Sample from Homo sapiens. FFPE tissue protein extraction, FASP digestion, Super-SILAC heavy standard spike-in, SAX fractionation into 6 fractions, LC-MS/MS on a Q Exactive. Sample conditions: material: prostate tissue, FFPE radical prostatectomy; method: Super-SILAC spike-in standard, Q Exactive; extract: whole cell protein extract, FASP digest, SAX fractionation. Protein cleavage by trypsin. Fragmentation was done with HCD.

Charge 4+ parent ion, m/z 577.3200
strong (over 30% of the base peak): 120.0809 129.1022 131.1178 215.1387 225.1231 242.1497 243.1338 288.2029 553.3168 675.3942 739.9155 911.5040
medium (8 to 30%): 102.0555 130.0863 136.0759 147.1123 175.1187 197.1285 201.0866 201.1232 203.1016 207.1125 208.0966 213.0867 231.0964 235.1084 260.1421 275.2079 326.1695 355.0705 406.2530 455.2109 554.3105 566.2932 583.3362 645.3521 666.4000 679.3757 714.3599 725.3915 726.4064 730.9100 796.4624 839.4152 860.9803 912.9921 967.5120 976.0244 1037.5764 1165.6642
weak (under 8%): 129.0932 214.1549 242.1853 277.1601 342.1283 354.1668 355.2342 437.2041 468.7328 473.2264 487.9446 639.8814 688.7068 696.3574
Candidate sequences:
  LQLETEIEALKEELLFMKK as its M+1 isotope | fairly confident
Calculated mass: 2304.2651 Da
Explained intensity: 70%
Source protein: Keratin, type I cytoskeletal 18 (KRT18, P05783)
Neutral mass: 2305.251 Da (M+1 peak)
Order not shown by the fragments: L1-Q2, E12-L14
Fragment ions: 147.11 -> y1+ +K, 275.21 -> y2+ +K, 406.25 -> y3+ +M, 553.32 -> y4+ +F, 277.16 -> y4++, 666.40 -> y5+ +L, 1037.58 -> y8+ +EEL, 1165.66 -> y9+ +K, 583.34 -> y9++, 639.88 -> y10++ +L, 675.39 -> y11++ +A, 739.92 -> y12++ +E, 796.46 -> y13++ +I, 860.98 -> y14++ +E, 911.50 -> y15++ +T, 976.02 -> y16++ +E, 688.71 -> y17+++ +L, 242.15 -> b2+ +LQ, 355.23 -> b3+ +L, 714.36 -> b6+ +ETE, 129.10 -> y1-H2O+, 130.09 -> y1-NH3+, 730.91 -> y12-H2O++, 967.51 -> y16-NH3++, 225.12 -> b2-NH3+, 696.36 -> b6-H2O+, 214.15 -> a2+, 201.09 -> internal EA, 203.10 -> internal ET-CO, 213.09 -> internal ET-H2O, 215.14 -> internal LE-CO, 231.10 -> internal ET, 242.19 -> internal LK, 243.13 -> internal LE, 260.14 -> internal MK, 473.23 -> internal LETE, 102.06 -> Imm-E, 120.08 -> Imm-F